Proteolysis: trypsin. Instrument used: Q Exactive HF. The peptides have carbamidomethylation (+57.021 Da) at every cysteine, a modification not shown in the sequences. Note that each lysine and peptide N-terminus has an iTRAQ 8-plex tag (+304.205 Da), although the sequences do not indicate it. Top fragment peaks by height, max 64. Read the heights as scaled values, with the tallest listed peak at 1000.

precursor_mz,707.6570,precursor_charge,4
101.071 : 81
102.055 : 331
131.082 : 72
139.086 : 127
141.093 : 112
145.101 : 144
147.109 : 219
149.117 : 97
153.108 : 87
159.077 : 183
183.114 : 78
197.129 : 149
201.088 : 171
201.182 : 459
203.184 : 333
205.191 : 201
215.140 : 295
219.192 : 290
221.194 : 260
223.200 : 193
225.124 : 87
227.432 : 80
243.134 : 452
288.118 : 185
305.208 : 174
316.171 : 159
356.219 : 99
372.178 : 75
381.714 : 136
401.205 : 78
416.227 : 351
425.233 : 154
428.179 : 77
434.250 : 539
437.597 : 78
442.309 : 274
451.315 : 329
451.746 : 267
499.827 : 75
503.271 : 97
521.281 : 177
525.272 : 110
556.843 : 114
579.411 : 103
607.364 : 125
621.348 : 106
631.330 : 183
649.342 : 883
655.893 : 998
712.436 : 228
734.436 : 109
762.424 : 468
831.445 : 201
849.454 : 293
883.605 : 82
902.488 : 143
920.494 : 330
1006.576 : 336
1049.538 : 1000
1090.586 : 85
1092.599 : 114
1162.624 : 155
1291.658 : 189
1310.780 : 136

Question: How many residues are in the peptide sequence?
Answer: It contains 17 residues.

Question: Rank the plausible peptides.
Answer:
  ESQISAEIELLPTNDKK 0.99

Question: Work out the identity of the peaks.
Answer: {"101.071": "imm(Q)", "102.055": "imm(E)", "131.082": "SA-CO internal", "159.077": "SA internal", "215.140": "EI-CO internal", "225.124": "EI-H2O internal", "243.134": "EI internal", "288.118": "SAE internal", "305.208": "tag ion", "434.250": "b(1)", "437.597": "y(6)+++", "442.309": "y(2)++", "451.315": "y(1)", "499.827": "y(3)++", "503.271": "b(2)-H2O", "521.281": "b(2)", "556.843": "y(4)++", "607.364": "y(5)++", "621.348": "a(3)", "631.330": "b(3)-H2O", "649.342": "b(3)", "655.893": "y(6)++", "712.436": "y(7)++", "762.424": "b(4)", "831.445": "b(5)-H2O", "849.454": "b(5)", "883.605": "y(2)", "902.488": "b(6)-H2O", "920.494": "b(6)", "1049.538": "b(7)", "1162.624": "b(8)", "1291.658": "b(9)", "1310.780": "y(6)"}

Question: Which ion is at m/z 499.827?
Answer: The m/z 499.827 peak is y(3)++, meaning the last 3 residues (DKK), charge 2+.

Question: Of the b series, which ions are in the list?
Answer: b1, b2, b3, b4, b5, b6, b7, b8 and b9.

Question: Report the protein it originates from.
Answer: AP-2 complex subunit mu (AP2M1, A0A452F6X6), residues 361 to 377; number of other genes with the same peptide: 2.